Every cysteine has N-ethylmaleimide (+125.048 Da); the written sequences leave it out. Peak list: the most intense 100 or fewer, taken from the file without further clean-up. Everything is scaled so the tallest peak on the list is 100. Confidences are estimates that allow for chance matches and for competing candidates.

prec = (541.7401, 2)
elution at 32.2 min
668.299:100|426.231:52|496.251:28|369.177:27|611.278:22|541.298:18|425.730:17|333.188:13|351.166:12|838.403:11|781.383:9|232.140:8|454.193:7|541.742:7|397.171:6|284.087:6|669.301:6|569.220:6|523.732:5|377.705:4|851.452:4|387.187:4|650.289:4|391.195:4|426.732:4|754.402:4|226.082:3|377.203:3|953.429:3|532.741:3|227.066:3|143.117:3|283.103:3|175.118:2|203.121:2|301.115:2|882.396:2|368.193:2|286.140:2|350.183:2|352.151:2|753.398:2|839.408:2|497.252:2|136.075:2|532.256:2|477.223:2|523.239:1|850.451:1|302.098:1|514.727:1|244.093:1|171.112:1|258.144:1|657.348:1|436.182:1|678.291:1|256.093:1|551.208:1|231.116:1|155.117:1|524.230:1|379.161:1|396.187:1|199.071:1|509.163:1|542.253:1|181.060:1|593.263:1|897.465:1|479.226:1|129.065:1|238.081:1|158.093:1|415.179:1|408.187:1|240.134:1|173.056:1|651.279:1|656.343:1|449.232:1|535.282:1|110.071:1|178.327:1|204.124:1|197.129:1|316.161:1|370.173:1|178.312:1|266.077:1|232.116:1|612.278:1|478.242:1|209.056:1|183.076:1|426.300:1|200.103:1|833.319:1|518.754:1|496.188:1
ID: EN[Deamidated]GLGDYTGR
P(correct): 98%
PTMs: deamidation on N2; Formula: C44H67N13O19; Monoisotopic mass: 1081.4676 Da; Explained intensity: 56%; Backbone bonds with an ion: 9 of 9; Neutral mass: 1081.466 Da; Order not shown by the fragments: none
Fragment matches: 136.075 Imm-Y | 143.117 int GL-CO | 158.093 y(1)-NH3 | 171.112 int GL | 173.056 int N[Deamidated]G | 175.118 y(1) | 227.066 b(2)-H2O | 232.140 y(2) | 284.087 b(3)-H2O | 286.140 int N[Deamidated]GL | 302.098 b(3) | 316.161 y(3)-NH3 | 333.188 y(3) | 387.187 a(4) | 391.195 y(7)²⁺ | 397.171 b(4)-H2O | 415.179 b(4) | 454.193 b(5)-H2O | 477.223 y(9)²⁺ | 478.242 y(4)-H2O | 479.226 y(4)-NH3 | 496.251 y(4) | 497.252 y(4) isotope | 532.741 parent-H2O²⁺ | 541.742 parent²⁺ | 569.220 b(6)-H2O | 593.263 y(5)-H2O | 611.278 y(5) | 612.278 y(5) isotope | 650.289 y(6)-H2O | 651.279 y(6)-NH3 | 668.299 y(6) | 669.301 y(6) isotope | 781.383 y(7) | 838.403 y(8) | 839.408 y(8) isotope | 953.429 y(9)

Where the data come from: Species in the dataset: Yarrowia lipolytica and Rhodotorula toruloides. Sample conditions: strain: IFO0880; material: cells; method: label-free data-dependent acquisition, Orbitrap Fusion Lumos. enzyme=trypsin. The technique used to fragment the peptides was HCD.